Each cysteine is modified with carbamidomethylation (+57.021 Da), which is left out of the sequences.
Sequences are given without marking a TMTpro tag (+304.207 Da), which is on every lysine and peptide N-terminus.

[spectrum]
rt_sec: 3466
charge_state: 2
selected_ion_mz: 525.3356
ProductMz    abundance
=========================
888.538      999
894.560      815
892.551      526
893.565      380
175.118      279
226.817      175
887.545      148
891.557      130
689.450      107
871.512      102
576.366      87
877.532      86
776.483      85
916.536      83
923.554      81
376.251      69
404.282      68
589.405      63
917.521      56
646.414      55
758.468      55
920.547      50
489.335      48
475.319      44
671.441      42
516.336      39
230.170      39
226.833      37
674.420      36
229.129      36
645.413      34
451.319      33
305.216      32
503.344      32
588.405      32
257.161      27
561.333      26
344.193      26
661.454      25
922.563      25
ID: AISLSVR 0.99
Molecular formula: C40[13C]7H85N11[15N]2O13; Calculated monoisotopic mass: 1048.6565 Da; Precursor mass error: +0.1 ppm; Explained intensity: 18%; Bond coverage: 6 of 6; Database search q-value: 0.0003; Neutral mass: 1048.657 Da; Residues whose order the peaks leave open: none
What each peak is: 175.118 [y1+], 257.161 [y2-NH3+], 305.216 [cleaved tag], 344.193 [y3-NH3+], 376.251 [b1+], 489.335 [b2+], 561.333 [y5+], 576.366 [b3+], 661.454 [a4+], 671.441 [b4-H2O+], 674.420 [y6+], 689.450 [b4+], 758.468 [b5-H2O+], 776.483 [b5+]

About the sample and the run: The sample was digested using trypsin. The spectra were recorded on Orbitrap Fusion Lumos.